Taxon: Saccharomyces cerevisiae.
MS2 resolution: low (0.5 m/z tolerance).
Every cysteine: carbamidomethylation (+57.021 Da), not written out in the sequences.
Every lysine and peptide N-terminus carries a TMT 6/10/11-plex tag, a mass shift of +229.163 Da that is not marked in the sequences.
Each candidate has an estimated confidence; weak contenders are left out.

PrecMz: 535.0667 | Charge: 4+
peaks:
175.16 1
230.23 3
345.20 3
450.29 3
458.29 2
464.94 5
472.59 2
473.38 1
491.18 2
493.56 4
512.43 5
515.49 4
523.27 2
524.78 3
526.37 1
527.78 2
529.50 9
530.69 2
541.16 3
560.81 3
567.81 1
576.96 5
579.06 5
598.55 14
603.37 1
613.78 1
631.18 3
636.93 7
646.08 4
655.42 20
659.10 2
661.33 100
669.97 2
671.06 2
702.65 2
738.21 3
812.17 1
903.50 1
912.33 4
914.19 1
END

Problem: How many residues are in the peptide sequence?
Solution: Peptide length = 12 residues.

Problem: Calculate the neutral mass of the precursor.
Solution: With 1.00728 as the proton mass, (m/z − 1.00728) × 4 = 2136.238 Da.

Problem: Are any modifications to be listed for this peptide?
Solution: No modifications to list.

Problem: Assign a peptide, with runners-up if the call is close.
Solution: {"DIIKEVCSAMKR": "99%"}

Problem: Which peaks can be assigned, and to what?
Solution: 655.42 (b_11³⁺), 598.55 (y_11³⁺), 529.50 (b_5²⁺), 579.06 (b_6²⁺), 464.94 (b_4²⁺), 345.20 (b_1), 560.81 (y_10³⁺), 738.21 (b_9²⁺), 659.10 (b_7²⁺), 491.18 (y_6²⁺), 702.65 (b_8²⁺)

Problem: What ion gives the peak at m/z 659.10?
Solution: The peak at m/z 659.10 comes from b_7²⁺, that is, the first 7 residues (DIIKEVC), charge 2+.

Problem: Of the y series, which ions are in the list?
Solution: y6, y10 and y11.

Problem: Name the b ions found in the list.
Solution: b1, b4, b5, b6, b7, b8, b9 and b11.

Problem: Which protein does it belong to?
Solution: Retrograde regulation protein 2 (RTG2, P32608), residues 74 to 85.